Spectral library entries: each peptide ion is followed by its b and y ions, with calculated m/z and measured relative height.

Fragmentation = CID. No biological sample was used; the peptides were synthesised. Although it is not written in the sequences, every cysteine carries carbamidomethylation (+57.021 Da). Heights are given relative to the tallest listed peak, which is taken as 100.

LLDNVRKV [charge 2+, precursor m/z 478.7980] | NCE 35
227.175 <21> = b2
246.181 <3> = y2
308.200 <13> = y5^2+
342.202 <15> = b3
365.714 <52> = y6^2+
402.282 <14> = y3
420.259 <8> = b7^2+
422.256 <60> = y7^2+
456.245 <10> = b4
501.351 <10> = y4
555.314 <3> = b5
615.394 <36> = y5
711.415 <7> = b6
730.421 <100> = y6
839.510 <2> = b7
843.505 <7> = y7

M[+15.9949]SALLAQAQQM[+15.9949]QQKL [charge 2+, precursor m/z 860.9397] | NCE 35
260.197 <7> = y2
306.112 <10> = b3
388.255 <6> = y3
419.196 <17> = b4
516.314 <14> = y4
532.280 <31> = b5
559.785 <1> = y9^2+
595.303 <2> = y10^2+
603.317 <31> = b6
651.845 <3> = y11^2+
663.349 <40> = y5
708.387 <6> = y12^2+
731.376 <52> = b7
743.906 <8> = y13^2+
787.422 <3> = y14^2+
791.408 <37> = y6
795.392 <19> = b14^2+
802.413 <35> = b8
919.467 <49> = y7
930.471 <33> = b9
990.504 <72> = y8
1058.530 <43> = b10
1118.562 <65> = y9
1189.599 <100> = y10
1205.565 <23> = b11
1302.683 <40> = y11
1333.624 <20> = b12
1415.767 <12> = y12
1461.682 <42> = b13
1486.805 <2> = y13

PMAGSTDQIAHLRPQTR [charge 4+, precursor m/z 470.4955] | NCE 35
175.119 <2> = y1
202.616 <2> = y3^2+
229.101 <9> = b2
276.167 <3> = y2
300.138 <4> = b3
303.179 <3> = y7^3+
326.858 <4> = y8^3+
329.193 <2> = y5^2+
357.159 <6> = b4
364.553 <3> = y9^3+
385.735 <7> = y6^2+
404.225 <2> = y3
407.239 <6> = y10^3+
444.191 <5> = b5
445.581 <4> = y11^3+
454.265 <22> = y7^2+
460.235 <2> = b13^3+
479.264 <2> = y12^3+
489.783 <31> = y8^2+
492.586 <1> = b14^3+
501.278 <3> = y4
508.274 <11> = y13^3+
527.281 <21> = y14^3+
545.239 <22> = b6
546.325 <20> = y9^2+
550.961 <100> = y15^3+
555.256 <2> = b11^2+
594.641 <17> = y16^3+
610.355 <12> = y10^2+
611.798 <4> = b12^2+
657.379 <3> = y5
660.266 <6> = b7
667.868 <6> = y11^2+
718.392 <5> = y12^2+
761.908 <2> = y13^2+
770.463 <3> = y6
788.324 <5> = b8
790.419 <8> = y14^2+
825.937 <4> = y15^2+

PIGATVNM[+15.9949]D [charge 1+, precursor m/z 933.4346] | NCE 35
268.166 <3> = b3
339.203 <11> = b4
395.123 <38> = y3
440.250 <18> = b5
494.192 <19> = y4
539.319 <46> = b6
595.239 <48> = y5
653.362 <45> = b7
666.276 <22> = y6
723.298 <100> = y7
800.397 <44> = b8
836.382 <12> = y8

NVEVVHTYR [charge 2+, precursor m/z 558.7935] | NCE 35
175.119 <16> = y1
214.119 <11> = b2
338.182 <6> = y2
339.682 <2> = b6^2+
343.161 <13> = b3
387.716 <6> = y6^2+
390.206 <3> = b7^2+
439.230 <12> = y3
442.230 <12> = b4
452.238 <25> = y7^2+
471.738 <3> = b8^2+
501.772 <14> = y8^2+
541.298 <100> = b5
576.289 <33> = y4
675.357 <26> = y5
678.357 <5> = b6
774.426 <19> = y6
779.405 <3> = b7
903.468 <34> = y7
942.468 <14> = b8

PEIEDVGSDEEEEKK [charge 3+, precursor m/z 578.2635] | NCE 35
227.103 <26> = b2
275.208 <15> = y2
340.187 <9> = b3
396.193 <9> = y6^2+
404.250 <6> = y3
453.706 <9> = y7^2+
469.229 <9> = b4
497.222 <22> = y8^2+
525.733 <22> = y9^2+
533.293 <10> = y4
584.256 <19> = b5
632.781 <24> = y11^2+
662.336 <15> = y5
683.325 <12> = b6
697.302 <40> = y12^2+
740.346 <7> = b7
753.844 <100> = y13^2+
791.378 <16> = y6
793.839 <7> = b14^2+
818.365 <63> = y14^2+
827.378 <6> = b8
906.405 <12> = y7
942.405 <7> = b9
993.437 <8> = y8
1050.459 <16> = y9
1071.448 <2> = b10
1149.527 <3> = y10
1200.490 <2> = b11
1264.554 <3> = y11

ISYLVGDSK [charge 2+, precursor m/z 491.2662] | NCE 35
201.123 <25> = b2
234.145 <14> = y2
349.172 <5> = y3
364.187 <12> = b3
391.208 <12> = y7^2+
406.193 <52> = y4
434.724 <3> = y8^2+
477.271 <14> = b4
505.262 <51> = y5
576.339 <22> = b5
618.346 <33> = y6
633.361 <4> = b6
748.388 <11> = b7
781.409 <100> = y7
835.420 <2> = b8
868.441 <28> = y8

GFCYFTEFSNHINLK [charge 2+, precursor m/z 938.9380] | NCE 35
365.128 <20> = b3
374.240 <26> = y3
487.324 <20> = y4
528.191 <7> = b4
551.288 <3> = y9^2+
624.383 <26> = y5
675.260 <16> = b5
695.780 <3> = b11^2+
738.426 <38> = y6
752.322 <3> = b12^2+
756.878 <25> = y12^2+
776.307 <8> = b6
809.343 <13> = b13^2+
825.458 <82> = y7
836.893 <71> = y13^2+
865.885 <16> = b14^2+
905.350 <18> = b7
910.427 <11> = y14^2+
972.526 <90> = y8
1052.418 <13> = b8
1101.569 <59> = y9
1139.450 <10> = b9
1202.616 <100> = y10
1253.493 <7> = b10
1349.685 <67> = y11
1390.552 <23> = b11
1503.636 <51> = b12
1512.748 <25> = y12
1617.679 <20> = b13
1730.763 <21> = b14

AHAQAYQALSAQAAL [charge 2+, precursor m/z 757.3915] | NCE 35
274.176 <1> = y3
385.683 <1> = b7^2+
402.235 <4> = y4
408.199 <2> = b4
473.272 <3> = y5
479.236 <4> = b5
521.259 <2> = b10^2+
556.778 <5> = b11^2+
560.304 <12> = y6
620.807 <12> = b12^2+
642.299 <12> = b6
656.326 <60> = b13^2+
673.388 <5> = y7
691.844 <100> = b14^2+
721.873 <4> = y14^2+
744.425 <3> = y8
770.358 <6> = b7
841.395 <6> = b8
872.484 <5> = y9
954.479 <31> = b9
1035.547 <2> = y10
1041.511 <10> = b10
1106.584 <1> = y11
1112.548 <7> = b11
1240.607 <7> = b12

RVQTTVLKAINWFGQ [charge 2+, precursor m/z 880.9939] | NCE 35
351.166 <8> = y3
384.235 <5> = b3
485.283 <11> = b4
499.311 <5> = b9^2+
537.246 <13> = y4
555.853 <5> = b10^2+
586.331 <13> = b5
612.875 <3> = b11^2+
651.289 <16> = y5
685.399 <50> = b6
689.380 <5> = y12^2+
705.914 <11> = b12^2+
753.409 <3> = y13^2+
764.373 <11> = y6
779.449 <37> = b13^2+
798.483 <100> = b7
802.943 <3> = y14^2+
807.959 <24> = b14^2+
835.410 <21> = y7
926.578 <79> = b8
963.505 <24> = y8
997.615 <34> = b9
1076.589 <24> = y9
1110.699 <66> = b10
1175.657 <5> = y10
1224.742 <29> = b11
1410.822 <5> = b12